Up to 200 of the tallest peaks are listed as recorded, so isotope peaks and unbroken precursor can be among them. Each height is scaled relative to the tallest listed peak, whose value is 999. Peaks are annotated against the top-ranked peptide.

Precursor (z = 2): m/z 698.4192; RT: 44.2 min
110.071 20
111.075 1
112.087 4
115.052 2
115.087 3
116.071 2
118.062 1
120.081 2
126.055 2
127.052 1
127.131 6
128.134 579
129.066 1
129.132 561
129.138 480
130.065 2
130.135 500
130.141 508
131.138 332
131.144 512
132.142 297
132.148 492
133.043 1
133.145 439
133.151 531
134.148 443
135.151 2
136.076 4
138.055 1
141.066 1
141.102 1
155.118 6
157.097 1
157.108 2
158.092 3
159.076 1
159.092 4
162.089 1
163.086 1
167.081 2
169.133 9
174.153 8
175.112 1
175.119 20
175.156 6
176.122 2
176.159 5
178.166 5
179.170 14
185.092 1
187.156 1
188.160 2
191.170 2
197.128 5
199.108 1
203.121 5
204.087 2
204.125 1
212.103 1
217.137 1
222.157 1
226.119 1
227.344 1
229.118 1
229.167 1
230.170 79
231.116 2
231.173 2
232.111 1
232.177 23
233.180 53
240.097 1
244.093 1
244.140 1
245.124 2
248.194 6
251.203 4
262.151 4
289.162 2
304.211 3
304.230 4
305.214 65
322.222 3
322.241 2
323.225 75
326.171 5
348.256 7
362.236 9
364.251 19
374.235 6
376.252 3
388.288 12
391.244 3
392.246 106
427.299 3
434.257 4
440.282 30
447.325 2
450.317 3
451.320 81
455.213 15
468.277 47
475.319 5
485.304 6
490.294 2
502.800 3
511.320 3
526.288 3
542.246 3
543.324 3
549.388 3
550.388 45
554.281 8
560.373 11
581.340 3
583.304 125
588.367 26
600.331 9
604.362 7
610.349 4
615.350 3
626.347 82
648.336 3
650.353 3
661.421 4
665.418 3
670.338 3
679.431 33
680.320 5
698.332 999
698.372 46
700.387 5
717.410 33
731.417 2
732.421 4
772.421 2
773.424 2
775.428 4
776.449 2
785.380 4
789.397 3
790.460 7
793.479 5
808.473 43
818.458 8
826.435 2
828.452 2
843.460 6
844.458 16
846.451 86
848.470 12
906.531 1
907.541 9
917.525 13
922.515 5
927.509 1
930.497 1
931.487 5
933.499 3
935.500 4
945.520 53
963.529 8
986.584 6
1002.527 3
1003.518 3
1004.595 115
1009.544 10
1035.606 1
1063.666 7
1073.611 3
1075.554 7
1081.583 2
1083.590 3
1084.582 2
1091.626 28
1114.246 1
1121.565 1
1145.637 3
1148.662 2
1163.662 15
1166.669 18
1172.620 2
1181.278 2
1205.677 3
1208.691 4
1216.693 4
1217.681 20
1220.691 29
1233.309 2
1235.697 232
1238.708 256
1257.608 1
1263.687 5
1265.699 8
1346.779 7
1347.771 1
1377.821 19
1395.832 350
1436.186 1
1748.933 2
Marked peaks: 451.32 (y1 +K(+304.21)), 550.39 (y2 +V), 679.43 (y3 +E), 808.47 (y4 +E), 907.54 (y5 +V), 1004.60 (y6 +P), 502.80 (y6++), 392.25 (b1 +(+304.21)-S), 588.37 (b3 +PV), 717.41 (b4 +E), 846.45 (b5 +E), 945.52 (b6 +V), 661.42 (y3-H2O), 790.46 (y4-H2O), 986.58 (y6-H2O), 927.51 (b6-H2O), 364.25 (a1), 560.37 (a3), 818.46 (a5), 917.53 (a6), 1395.83 (p), 326.17 (int. PVE), 455.21 (int. PVEE), 554.28 (int. PVEEV), 305.21 (cleaved tag), 127.13 (tag reporter), 128.13 (tag reporter), 129.13 (tag reporter), 129.14 (tag reporter), 130.14 (tag reporter), 130.14 (tag reporter), 131.14 (tag reporter), 131.14 (tag reporter), 132.14 (tag reporter), 132.15 (tag reporter), 133.15 (tag reporter), 133.15 (tag reporter), 134.15 (tag reporter), 135.15 (tag reporter)
Candidates, best first:
* (+304.21)-SPVEEVK(+304.21) | 0.99
Formula: C50[13C]14H108N10[15N]4O19
Calculated monoisotopic mass: 1394.8266 Da
Explained intensity: 72%
Cleavages seen: 6 of 6
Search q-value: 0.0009
Neutral mass: 1394.824 Da

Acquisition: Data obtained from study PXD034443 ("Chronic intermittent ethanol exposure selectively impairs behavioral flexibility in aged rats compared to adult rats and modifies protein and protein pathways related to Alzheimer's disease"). Sample organism: Rattus norvegicus. Conditions of this sample: material: hippocampus; time: aged (70 weeks old at start); tmt mix: ethanol gavage and water gavage rats; fraction: 21. Proteins were subjected to digestion with trypsin. Mass spectrometer used: Q Exactive HF.